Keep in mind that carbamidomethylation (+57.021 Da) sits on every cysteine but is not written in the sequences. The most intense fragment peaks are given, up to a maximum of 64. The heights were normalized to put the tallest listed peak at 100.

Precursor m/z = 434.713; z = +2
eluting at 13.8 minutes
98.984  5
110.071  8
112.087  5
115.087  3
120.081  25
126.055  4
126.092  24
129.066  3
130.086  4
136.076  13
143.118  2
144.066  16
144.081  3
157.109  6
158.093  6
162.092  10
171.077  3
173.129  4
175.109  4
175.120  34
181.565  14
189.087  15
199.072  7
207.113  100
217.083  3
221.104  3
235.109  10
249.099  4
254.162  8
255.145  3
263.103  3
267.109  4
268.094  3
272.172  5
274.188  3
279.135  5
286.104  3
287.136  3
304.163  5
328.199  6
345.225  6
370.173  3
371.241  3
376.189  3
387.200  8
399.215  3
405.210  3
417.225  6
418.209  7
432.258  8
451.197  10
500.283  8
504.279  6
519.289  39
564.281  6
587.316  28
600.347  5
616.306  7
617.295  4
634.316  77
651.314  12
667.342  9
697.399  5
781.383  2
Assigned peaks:
175.120 → y1
345.225 → y2
432.258 → y3
519.289 → y4
634.316 → y5
781.383 → y6
235.109 → b2
157.109 → y1-H2O
158.093 → y1-NH3
328.199 → y2-NH3
616.306 → y5-H2O
617.295 → y5-NH3
207.113 → a2
263.103 → int. FD
112.087 → imm(R-NH3)
120.081 → imm(F)
126.092 → imm(K(ac)-NH3)
143.118 → imm(K(ac))
Shortlist:
1. SFDSSK(ac)R (99%)
Modified residues: acetylation on K6
Calculated monoisotopic mass: 867.4086 Da
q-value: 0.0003
Order taken from the database: none

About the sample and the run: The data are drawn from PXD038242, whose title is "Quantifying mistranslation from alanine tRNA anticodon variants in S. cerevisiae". The sample was obtained from Saccharomyces cerevisiae. Experimental condition: material: cells; medium: medium lacking leucine and uracil. Protein digestion was performed with trypsin. Which instrument and fragmentation? Orbitrap Eclipse and HCD.